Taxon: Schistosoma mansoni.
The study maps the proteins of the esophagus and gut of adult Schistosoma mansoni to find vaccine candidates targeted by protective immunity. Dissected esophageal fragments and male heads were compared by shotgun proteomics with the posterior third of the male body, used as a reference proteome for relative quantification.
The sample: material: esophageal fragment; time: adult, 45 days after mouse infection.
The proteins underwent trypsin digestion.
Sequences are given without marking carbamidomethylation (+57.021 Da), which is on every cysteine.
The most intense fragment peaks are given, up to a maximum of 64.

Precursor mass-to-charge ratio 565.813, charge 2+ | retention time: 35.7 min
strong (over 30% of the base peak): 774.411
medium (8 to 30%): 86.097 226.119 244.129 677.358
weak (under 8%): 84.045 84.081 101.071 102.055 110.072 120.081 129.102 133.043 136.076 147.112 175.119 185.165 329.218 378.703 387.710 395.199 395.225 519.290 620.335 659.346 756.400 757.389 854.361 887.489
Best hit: GSVIPGTGSSIR
Estimated confidence: firm, 99%
Calculated monoisotopic mass: 1129.6091 Da
Explained intensity: 85%
Bonds covered: 6 of 11
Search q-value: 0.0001
Protein's organism: Schistosoma mansoni
Residues the ladder does not order: G1-V3, G8-I11
Peaks accounted for: y1 +R 175.119 | y5 519.290 | y6 +T 620.335 | y7 +G 677.358 | y8 +P 774.411 | y8++ 387.710 | y9 +I 887.489 | b3 +GSV 244.129 | y7-H2O 659.346 | y8-NH3 757.389 | y8-H2O++ 378.703 | b3-H2O 226.119 | imm(L/I) 86.097